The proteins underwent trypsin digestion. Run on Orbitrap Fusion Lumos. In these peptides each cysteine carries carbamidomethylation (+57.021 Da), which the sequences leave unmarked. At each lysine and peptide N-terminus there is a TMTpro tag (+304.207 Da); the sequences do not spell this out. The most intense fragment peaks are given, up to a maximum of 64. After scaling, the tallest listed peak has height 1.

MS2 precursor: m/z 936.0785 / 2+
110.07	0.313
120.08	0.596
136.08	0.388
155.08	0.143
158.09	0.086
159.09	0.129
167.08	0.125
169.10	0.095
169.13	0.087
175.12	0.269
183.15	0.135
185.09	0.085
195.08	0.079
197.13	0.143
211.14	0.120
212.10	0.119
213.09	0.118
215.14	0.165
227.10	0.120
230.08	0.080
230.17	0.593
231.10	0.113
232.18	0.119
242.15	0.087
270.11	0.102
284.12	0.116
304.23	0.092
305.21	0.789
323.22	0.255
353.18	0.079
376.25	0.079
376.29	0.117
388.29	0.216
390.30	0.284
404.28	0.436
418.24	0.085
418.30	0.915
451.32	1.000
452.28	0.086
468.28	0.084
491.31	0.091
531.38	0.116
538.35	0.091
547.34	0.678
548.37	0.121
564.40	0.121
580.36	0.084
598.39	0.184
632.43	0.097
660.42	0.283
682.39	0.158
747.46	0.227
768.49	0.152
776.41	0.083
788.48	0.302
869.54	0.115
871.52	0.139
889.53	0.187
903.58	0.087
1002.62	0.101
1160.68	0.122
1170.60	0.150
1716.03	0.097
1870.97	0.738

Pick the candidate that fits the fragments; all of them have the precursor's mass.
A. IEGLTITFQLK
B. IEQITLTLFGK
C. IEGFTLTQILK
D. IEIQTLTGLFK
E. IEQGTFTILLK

Answer: D (IEIQTLTGLFK). Ion types: b and y; matched: 4 for A, 8 for B, 4 for C, 11 for D and 4 for E.

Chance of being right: 99%
Fragment assignments: 451.32 y1 +K; 598.39 y2 +F; 768.49 y4 +GL; 869.54 y5 +T; 418.30 b1 +I; 547.34 b2 +E; 660.42 b3 +I; 788.48 b4 +Q; 889.53 b5 +T; 1002.62 b6 +L; 1160.68 b8 +TG; 871.52 b5-18; 390.30 a1; 632.43 a3; 120.08 imm(F); 305.21 tag ion